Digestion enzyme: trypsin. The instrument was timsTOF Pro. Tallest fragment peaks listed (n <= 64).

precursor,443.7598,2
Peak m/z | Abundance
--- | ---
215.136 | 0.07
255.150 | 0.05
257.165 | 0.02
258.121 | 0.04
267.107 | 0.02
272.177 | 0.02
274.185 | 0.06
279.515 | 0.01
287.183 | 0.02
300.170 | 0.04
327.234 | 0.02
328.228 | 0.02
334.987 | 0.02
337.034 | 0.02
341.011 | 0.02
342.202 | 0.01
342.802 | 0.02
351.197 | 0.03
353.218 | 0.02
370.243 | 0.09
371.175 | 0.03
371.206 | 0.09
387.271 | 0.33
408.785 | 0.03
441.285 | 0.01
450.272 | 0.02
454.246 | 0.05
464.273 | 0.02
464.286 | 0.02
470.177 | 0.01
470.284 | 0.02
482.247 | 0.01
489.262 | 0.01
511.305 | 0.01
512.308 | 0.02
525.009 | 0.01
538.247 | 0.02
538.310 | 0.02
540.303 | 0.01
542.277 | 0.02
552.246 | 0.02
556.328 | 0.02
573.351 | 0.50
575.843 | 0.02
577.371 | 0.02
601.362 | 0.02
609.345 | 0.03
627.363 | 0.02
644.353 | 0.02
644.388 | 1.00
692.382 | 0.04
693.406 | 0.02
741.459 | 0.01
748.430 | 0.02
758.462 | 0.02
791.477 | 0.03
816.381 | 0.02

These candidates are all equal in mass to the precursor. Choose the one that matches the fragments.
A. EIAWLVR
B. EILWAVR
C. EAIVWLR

A.

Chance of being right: 98%
Annotation: 215.136 = a2, 257.165 = y2-17, 272.177 = internal-WL-28, 274.185 = y2, 287.183 = y4^2+, 300.170 = internal-WL, 370.243 = y3-17, 371.206 = internal-IAW, 387.271 = y3, 482.247 = b4-18, 556.328 = y4-17, 573.351 = y4, 627.363 = y5-17, 644.388 = y5